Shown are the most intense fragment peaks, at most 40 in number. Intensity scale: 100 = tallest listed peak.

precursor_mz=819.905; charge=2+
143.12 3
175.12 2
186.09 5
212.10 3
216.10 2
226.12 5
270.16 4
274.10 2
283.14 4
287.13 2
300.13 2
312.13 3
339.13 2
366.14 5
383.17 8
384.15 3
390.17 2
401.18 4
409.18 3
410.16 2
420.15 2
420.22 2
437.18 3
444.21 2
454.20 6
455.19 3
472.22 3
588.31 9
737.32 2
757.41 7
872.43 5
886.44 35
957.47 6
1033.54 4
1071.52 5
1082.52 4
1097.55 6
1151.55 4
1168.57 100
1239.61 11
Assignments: nothing assigned
First choice: unknown
Observed mass: 1637.795 Da

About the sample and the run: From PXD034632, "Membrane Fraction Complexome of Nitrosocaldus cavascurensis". organism=Candidatus Nitrosocaldus cavascurensis. Proteins were proteolysed with trypsin. The mass spectrometer used for acquisition was Q Exactive HF. Charge deconvolution was applied to those fragments whose charge was readable.